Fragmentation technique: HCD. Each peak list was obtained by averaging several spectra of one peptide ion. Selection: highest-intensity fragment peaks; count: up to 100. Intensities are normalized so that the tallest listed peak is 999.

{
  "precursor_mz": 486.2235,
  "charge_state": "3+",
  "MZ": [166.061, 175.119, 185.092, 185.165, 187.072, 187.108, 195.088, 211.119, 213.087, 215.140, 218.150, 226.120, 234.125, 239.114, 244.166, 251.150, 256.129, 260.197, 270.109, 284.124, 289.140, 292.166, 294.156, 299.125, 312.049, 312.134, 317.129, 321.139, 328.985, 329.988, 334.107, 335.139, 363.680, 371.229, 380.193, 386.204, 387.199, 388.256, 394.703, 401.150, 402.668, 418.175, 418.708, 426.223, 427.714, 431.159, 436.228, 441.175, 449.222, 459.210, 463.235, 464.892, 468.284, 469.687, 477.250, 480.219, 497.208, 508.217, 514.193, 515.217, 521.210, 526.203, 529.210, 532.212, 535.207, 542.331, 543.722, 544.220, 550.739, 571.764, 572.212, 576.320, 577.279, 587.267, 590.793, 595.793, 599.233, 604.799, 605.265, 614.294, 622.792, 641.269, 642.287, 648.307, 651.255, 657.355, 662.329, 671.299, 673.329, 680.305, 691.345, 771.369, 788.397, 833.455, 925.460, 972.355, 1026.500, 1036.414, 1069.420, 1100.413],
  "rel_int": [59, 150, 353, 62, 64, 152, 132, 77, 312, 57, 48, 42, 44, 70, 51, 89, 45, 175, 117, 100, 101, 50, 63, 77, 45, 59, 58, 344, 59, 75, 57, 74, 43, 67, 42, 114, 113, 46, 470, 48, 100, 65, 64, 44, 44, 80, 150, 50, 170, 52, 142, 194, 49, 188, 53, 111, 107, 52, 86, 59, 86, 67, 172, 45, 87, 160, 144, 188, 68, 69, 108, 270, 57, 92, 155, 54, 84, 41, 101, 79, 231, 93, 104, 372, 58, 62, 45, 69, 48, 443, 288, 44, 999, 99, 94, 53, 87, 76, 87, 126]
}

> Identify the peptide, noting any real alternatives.
- PDAM[Oxidation]THPDGMQIK: firm, 99%

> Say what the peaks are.
a2+ 185.092; internal-DA 187.072; internal-TH-CO 211.119; b2+ 213.087; internal-TH 239.114; a3+ 256.129; y2+ 260.197; internal-PDG 270.109; b3+ 284.124; internal-GMQ 317.129; internal-DAM[Oxidation] 334.107; b6++ 335.139; y3-NH3+ 371.229; y3+ 388.256; y7++ 394.703; internal-PDGM 401.150; b4+ 431.159; b8++ 441.175; y8++ 463.235; precursor-CH4SO+++ 464.892; b9++ 469.687; precursor-H2O+++ 480.219; b5-H2O+ 514.193; b10-H2O++ 526.203; internal-PDGMQ 529.210; b5+ 532.212; b10++ 535.207; y5+ 576.320; y10++ 587.267; y11-CH4SO++ 590.793; b11++ 599.233; b6-CH4SO+ 605.265; y11++ 622.792; internal-PDGMQI 642.287; y12-CH4SO++ 648.307; b6-H2O+ 651.255; y12-H2O++ 671.299; y6-H2O+ 673.329; y12++ 680.305; y6+ 691.345; y7-NH3+ 771.369; y7+ 788.397; y8+ 925.460; y9+ 1026.500; b10+ 1069.420

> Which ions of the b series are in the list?
b2, b3, b4, b5, b6, b8, b9, b10 and b11.

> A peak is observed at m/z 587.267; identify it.
What appears at m/z 587.267 is y10++, namely the last 10 residues (MTHPDGMQIK), charge 2+.

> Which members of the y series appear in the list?
y2, y3, y5, y6, y7, y8, y9, y10, y11 and y12.

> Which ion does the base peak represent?
The peak at m/z 788.397 belongs to y7+, i.e. the last 7 residues (PDGMQIK), charge 1+.